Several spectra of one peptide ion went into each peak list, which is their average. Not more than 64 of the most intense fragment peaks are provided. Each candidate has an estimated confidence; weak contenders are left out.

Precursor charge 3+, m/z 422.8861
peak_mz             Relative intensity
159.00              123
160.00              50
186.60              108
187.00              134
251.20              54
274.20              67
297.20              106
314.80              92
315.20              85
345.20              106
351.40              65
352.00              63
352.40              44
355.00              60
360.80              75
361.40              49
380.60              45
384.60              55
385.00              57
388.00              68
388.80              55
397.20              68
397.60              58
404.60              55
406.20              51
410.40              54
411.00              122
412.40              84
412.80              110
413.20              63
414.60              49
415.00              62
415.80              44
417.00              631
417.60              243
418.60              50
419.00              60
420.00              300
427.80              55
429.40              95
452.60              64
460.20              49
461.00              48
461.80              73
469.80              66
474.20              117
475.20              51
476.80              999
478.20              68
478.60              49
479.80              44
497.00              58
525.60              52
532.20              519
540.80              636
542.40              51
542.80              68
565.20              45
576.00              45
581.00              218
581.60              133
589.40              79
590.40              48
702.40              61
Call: DAQLHLDEAVR
Chance of being right: 99%
Other candidates: none close
PTMs: none | Formula: C53H87N17O19 | Intensity explained: 46% | Bonds covered: 6 of 10
Identified fragments:
| m/z | ion |
|---|---|
| 159.00 | a2 |
| 187.00 | b2 |
| 297.20 | b3-H2O |
| 315.20 | b3 |
| 345.20 | y3 |
| 417.00 | precursor-H2O^3 |
| 420.00 | y7^2 |
| 474.20 | y4 |
| 475.20 | y4+i |
| 476.80 | y8^2 |
| 540.80 | y9^2 |
| 565.20 | b5 |
| 702.40 | y6 |

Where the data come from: The material is from Danio rerio. The peptide ions were fragmented by CID. Fragment tolerance: 0.5 m/z.